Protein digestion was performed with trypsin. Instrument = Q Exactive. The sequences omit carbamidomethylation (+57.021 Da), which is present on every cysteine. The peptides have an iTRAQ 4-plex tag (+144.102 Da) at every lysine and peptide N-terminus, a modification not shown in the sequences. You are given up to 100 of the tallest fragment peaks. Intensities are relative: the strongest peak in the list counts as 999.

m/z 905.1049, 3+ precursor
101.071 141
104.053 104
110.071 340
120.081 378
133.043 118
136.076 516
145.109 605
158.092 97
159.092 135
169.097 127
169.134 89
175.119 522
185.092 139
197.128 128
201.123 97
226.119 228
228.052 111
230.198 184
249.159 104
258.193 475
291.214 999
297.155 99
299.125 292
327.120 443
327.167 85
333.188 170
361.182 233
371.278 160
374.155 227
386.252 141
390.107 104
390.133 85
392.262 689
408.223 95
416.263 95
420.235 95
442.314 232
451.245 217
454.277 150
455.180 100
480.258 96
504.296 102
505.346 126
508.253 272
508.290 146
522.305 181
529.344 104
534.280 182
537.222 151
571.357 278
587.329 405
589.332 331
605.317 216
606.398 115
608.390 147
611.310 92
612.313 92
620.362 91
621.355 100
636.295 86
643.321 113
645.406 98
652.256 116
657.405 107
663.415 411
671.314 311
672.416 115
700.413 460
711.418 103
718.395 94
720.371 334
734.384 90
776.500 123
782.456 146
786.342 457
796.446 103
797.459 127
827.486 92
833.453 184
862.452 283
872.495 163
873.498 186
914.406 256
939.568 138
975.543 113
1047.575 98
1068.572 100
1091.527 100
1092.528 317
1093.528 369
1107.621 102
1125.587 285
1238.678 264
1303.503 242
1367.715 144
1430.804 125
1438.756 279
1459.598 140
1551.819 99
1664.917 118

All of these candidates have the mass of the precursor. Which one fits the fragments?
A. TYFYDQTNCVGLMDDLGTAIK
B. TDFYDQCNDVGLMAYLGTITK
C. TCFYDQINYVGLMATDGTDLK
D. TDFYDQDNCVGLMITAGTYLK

B = TDFYDQCNDVGLMAYLGTITK. Matched b and y ions per candidate: 1 for A, 14 for B, 2 for C and 8 for D.

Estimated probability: 0.99
Labelled peaks: 291.214 (y1), 392.262 (y2), 505.346 (y3), 606.398 (y4), 663.415 (y5), 776.500 (y6), 939.568 (y7), 361.182 (b2), 508.253 (b3), 671.314 (b4), 786.342 (b5), 914.406 (b6), 1303.503 (b9), 1459.598 (b11), 645.406 (y5-H2O), 333.188 (a2), 480.258 (a3), 643.321 (a4), 390.107 (int CND), 101.071 (Q immonium), 104.053 (M immonium), 120.081 (F immonium), 133.043 (C(cam) immonium), 136.076 (Y immonium), 145.109 (intact tag)